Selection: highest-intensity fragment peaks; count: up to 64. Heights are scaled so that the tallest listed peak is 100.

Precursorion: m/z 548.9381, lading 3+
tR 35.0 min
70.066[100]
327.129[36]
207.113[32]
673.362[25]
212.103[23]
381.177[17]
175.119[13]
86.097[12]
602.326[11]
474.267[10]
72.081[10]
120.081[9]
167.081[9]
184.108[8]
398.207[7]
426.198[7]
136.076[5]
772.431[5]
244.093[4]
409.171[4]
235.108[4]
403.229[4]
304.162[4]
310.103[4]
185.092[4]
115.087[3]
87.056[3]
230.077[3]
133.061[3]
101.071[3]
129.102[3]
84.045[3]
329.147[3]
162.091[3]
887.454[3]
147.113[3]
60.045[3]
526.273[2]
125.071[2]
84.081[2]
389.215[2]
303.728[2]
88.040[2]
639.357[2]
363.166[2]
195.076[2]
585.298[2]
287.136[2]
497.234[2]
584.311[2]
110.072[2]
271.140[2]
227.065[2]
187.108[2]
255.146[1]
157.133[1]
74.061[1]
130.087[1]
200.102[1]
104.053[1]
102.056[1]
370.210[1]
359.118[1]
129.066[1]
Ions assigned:
147.11: y1
74.06: y1 2+
389.22: y3
526.27: y4
639.36: y5
584.31: y10 2+
235.11: b2
129.10: y1-H2O
130.09: y1-NH3
60.05: a1
207.11: a2
84.05: Imm-Q-NH3
84.08: Imm-K-NH3
86.10: Imm-L/I
87.06: Imm-N
88.04: Imm-D
101.07: Imm-Q
110.07: Imm-H
120.08: Imm-F
Putative IDs:
  SFDQDQTAILHNQK (75%)
  anything else (25%)
Observed mass: 1643.792 Da

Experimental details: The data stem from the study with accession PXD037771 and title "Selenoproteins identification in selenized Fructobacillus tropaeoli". The biological source of the sample is Fructobacillus tropaeoli. Sample conditions: strain: CRL 2034; material: cell-free extract; medium: MRSf; time: 24 h growth; extract: size-exclusion chromatography selenium peak fraction, trypsin digest. Digestion enzyme: trypsin. How were the spectra acquired? On Q Exactive HF, using HCD.